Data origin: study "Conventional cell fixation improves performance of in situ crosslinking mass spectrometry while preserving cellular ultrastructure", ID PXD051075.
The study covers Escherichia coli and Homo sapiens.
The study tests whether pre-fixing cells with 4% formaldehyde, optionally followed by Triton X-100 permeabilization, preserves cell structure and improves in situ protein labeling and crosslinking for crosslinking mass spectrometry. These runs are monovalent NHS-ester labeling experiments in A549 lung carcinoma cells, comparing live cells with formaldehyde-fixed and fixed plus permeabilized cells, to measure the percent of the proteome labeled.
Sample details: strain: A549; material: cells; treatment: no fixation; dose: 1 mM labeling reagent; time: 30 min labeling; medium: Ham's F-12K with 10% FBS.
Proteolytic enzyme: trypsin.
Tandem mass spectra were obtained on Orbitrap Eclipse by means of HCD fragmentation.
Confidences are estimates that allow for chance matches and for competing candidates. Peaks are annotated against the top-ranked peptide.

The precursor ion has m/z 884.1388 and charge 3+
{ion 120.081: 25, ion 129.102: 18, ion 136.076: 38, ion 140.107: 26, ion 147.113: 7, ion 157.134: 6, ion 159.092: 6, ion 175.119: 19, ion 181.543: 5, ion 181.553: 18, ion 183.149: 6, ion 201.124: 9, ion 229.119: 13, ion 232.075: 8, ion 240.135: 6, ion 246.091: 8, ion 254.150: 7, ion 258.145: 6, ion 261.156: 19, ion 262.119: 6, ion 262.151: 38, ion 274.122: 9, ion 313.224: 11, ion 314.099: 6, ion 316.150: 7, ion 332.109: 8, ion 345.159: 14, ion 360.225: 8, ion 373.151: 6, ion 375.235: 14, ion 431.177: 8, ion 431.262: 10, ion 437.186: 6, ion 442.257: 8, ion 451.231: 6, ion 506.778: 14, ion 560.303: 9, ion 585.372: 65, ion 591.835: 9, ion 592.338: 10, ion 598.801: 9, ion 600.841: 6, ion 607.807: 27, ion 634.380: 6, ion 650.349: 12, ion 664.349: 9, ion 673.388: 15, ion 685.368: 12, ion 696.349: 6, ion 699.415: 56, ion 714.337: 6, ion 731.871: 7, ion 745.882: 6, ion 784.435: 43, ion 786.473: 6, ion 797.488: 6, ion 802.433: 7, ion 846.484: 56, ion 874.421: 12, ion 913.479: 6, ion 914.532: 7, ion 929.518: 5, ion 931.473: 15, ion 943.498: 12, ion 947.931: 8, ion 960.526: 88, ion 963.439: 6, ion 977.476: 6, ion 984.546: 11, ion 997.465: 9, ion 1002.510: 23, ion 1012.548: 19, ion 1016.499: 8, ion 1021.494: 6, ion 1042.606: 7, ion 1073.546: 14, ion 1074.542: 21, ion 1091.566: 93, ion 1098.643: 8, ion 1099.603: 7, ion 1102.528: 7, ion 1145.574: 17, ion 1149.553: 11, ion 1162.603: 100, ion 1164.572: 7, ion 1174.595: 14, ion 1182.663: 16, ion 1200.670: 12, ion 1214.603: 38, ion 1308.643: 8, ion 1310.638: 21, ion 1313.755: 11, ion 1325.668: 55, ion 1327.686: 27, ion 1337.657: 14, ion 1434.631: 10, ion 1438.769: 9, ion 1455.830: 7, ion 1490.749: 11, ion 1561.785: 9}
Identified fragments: y1 at 147.11, y3 at 261.16, y4 at 360.23, y5 at 431.26, y6 at 560.30, y7 at 673.39, y8 at 802.43, y9 at 931.47, y10 at 1002.51, y11 at 1073.55, y12 at 1174.60, y13 at 1337.66, b8 at 929.52, b9 at 1042.61, b11 at 1200.67, b11²⁺ at 600.84, b12 at 1313.76, y1-H2O at 129.10, b11-H2O at 1182.66, b11-H2O²⁺ at 591.84, Imm-Y at 136.08, b11-H2O²⁺ M+1 at 592.34
Call: TAQPHPK(prop)LLGTIYTAAEEIEAVGGK, 85%
Elemental formula: C119H192N30O38
Intensity explained: 18%
Bonds covered: 15 of 24
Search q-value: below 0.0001
Protein: Hydroxysteroid dehydrogenase-like protein 2 (HSDL2, Q6YN16)
Species: Homo sapiens
Residues the ladder does not order: T1-L8, G10-T11